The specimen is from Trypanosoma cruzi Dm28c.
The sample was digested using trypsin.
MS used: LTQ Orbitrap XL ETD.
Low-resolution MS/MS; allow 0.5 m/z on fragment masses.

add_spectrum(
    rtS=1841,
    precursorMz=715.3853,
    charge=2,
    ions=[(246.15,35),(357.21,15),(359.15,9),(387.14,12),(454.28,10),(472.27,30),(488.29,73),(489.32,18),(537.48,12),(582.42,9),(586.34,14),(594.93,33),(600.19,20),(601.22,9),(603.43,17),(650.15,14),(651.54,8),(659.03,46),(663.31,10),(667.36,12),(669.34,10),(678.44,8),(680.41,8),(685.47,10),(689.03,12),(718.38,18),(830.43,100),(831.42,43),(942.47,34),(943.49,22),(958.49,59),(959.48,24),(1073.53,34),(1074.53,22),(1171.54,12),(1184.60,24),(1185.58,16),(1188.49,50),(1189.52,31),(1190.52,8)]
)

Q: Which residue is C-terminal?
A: R = arginine.

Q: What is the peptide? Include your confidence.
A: LKDDKINDLEAR - 99%

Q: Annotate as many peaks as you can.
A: y2 246.15, b3 357.21, y6++ 359.15, b4-H2O 454.28, b4 472.27, y4 488.29, y4 isotope 489.32, y9++ 537.48, b5-H2O 582.42, y10++ 594.93, b5 600.19, b5 isotope 601.22, y5 603.43, y11++ 659.03, y7 830.43, y7 isotope 831.42, b8 942.47, b8 isotope 943.49, y8 958.49, y8 isotope 959.48, y9 1073.53, y9 isotope 1074.53, y10-NH3 1171.54, b10 1184.60, b10 isotope 1185.58, y10 1188.49, y10 isotope 1189.52

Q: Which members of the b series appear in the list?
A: b3, b4, b5, b8 and b10.

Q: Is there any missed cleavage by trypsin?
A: 2 missed, following K2 and K5.